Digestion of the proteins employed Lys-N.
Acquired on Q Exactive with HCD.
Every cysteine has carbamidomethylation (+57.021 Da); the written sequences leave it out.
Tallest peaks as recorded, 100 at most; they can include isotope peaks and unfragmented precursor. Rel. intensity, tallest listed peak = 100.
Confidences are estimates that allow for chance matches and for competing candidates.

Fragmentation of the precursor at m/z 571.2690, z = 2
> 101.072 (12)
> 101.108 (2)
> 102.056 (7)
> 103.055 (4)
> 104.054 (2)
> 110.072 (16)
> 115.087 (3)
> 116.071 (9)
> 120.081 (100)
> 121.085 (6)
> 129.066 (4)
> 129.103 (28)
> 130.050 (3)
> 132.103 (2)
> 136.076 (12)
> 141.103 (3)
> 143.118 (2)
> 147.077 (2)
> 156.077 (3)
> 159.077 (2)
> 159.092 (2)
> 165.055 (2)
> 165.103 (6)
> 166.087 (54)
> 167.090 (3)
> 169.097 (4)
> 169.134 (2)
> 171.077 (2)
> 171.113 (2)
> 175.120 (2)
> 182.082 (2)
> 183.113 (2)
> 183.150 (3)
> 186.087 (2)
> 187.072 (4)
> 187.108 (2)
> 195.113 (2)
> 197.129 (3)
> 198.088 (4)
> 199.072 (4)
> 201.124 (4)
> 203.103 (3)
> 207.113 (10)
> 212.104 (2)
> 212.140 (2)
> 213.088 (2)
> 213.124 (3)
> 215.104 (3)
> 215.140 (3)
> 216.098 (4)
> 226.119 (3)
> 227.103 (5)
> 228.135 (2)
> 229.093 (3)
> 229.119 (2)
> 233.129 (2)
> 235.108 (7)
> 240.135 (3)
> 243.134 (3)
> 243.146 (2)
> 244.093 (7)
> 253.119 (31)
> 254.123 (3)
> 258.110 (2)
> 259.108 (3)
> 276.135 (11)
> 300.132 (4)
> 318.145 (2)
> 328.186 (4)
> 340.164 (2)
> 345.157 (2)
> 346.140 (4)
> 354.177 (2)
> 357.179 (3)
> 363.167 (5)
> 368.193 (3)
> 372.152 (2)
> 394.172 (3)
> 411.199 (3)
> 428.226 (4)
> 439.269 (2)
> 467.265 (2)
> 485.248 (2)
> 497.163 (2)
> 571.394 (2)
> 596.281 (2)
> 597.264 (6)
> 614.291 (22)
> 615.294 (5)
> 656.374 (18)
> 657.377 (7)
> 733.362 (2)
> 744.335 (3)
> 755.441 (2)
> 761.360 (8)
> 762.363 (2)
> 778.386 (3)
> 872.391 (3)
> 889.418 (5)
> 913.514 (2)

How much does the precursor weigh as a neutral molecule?
Taking the proton mass 1.00728 off the m/z and then multiplying by 2 gives 1140.523 Da.

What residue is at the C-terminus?
Phenylalanine, F.

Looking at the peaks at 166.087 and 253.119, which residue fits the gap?
The interval measures 87.032 and matches serine (S), residue mass 87.032.

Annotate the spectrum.
166.087 y1 | 253.119 y2 | 243.146 b2 | 428.226 b4 | 485.248 b5 | 614.291 b6 | 761.360 b7 | 889.418 b8 | 235.108 y2-H2O | 363.167 y3-H2O | 226.119 b2-NH3 | 340.164 b3-NH3 | 411.199 b4-NH3 | 596.281 b6-H2O | 597.264 b6-NH3 | 744.335 b7-NH3 | 872.391 b8-NH3 | 101.108 a1 | 733.362 a7 | 129.066 int. AG | 159.077 int. GE-CO | 186.087 int. NA | 187.072 int. GE | 198.088 int. QS-H2O | 216.098 int. QS | 229.093 int. NN | 258.110 int. AGE | 276.135 int. FQ | 300.132 int. NNA | 372.152 int. NAGE | 101.072 immonium Q | 102.056 immonium E | 120.081 immonium F | 121.085 immonium F 13C | 167.090 y1 13C | 254.123 y2 13C | 615.294 b6 13C | 762.363 b7 13C

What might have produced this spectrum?
KNNAGEFQSF
Chance of being right: 99%

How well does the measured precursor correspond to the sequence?
The error is +3.0 ppm, given a calculated m/z of 571.2673.

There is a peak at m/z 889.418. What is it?
m/z 889.418 is b8: the first 8 residues (KNNAGEFQ), charge 1+.

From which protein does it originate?
Profilin (BOX15_Mlig021957g1, A0A267E4Y7), residues 54 to 63.